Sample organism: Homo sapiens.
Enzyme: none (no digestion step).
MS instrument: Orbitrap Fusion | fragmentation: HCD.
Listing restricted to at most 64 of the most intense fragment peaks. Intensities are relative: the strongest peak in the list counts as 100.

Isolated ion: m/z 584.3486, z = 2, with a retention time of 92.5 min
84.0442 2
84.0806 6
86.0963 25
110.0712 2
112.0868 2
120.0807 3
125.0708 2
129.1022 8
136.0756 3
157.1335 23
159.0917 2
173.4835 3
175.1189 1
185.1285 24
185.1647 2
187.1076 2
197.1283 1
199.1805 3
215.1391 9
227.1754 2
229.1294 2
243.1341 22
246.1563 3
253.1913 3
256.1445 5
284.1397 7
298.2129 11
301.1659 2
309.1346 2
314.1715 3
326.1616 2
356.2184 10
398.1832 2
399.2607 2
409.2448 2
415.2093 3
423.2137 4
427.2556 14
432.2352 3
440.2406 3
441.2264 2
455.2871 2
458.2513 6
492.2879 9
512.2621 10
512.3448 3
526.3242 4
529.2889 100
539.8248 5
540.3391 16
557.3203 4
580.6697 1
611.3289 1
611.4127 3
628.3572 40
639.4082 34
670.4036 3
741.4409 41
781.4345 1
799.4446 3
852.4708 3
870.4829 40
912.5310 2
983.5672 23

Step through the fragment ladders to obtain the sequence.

The precursor, m/z 584.3486 with charge state 2+, has neutral mass 1166.683 Da.

The y ions, taken from the C-terminus, build up from water plus a proton (19.018):
y2 246.1563: +227.1385 = a gap that fits A + R, or L/I + N, or Q + V (order open)
y3 432.2352: +186.0789 = W
y4 529.2889: +97.0537 = P
y5 628.3572: +99.0683 = V
y6 741.4409: +113.0837 = L/I
y7 870.4829: +129.0420 = E
y8 983.5672: +113.0843 = L/I
What is left from the last y ion to MH+: 184.12 = a gap that fits A + L/I (order open)

From a start of one proton (1.007), the b ions read from the N-terminal end:
b2 185.1285: +184.1212 = a gap that fits A + L/I (order open)
b3 298.2129: +113.0844 = L/I
b4 427.2556: +129.0427 = E
b5 540.3391: +113.0835 = L/I
b6 639.4082: +99.0691 = V

These singly charged ions give only part of the sequence: [gap 184.1212]LELVPW[gap 227.1385]. Each L may be isoleucine.

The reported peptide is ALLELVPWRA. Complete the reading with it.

184.1212: AL, 184.121 by calculation
227.1385: RA, 227.138 by calculation
The peptide's calculated mass is 1166.681 Da.

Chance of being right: 99%
Explained peaks:
| m/z | ion |
|---|---|
| 246.1563 | y2 |
| 432.2352 | y3 |
| 529.2889 | y4 |
| 628.3572 | y5 |
| 741.4409 | y6 |
| 870.4829 | y7 |
| 983.5672 | y8 |
| 492.2879 | y8^2+ |
| 185.1285 | b2 |
| 298.2129 | b3 |
| 427.2556 | b4 |
| 540.3391 | b5 |
| 639.4082 | b6 |
| 539.8248 | b9^2+ |
| 229.1294 | y2-NH3 |
| 415.2093 | y3-NH3 |
| 512.2621 | y4-NH3 |
| 611.3289 | y5-NH3 |
| 852.4708 | y7-H2O |
| 409.2448 | b4-H2O |
| 157.1335 | a2 |
| 399.2607 | a4 |
| 512.3448 | a5 |
| 611.4127 | a6 |
| 197.1283 | internal VP |
| 199.1805 | internal LL-CO |
| 215.1391 | internal LE-CO |
| 227.1754 | internal LL |
| 243.1341 | internal LE |
| 256.1445 | internal PW-CO |
| 284.1397 | internal PW |
| 356.2184 | internal LLE |
| 440.2406 | internal PWR |
| 455.2871 | internal LELV |
| 84.0442 | Imm-E-H2O |
| 86.0963 | Imm-L/I |
| 112.0868 | Imm-R-NH3 |
| 159.0917 | Imm-W |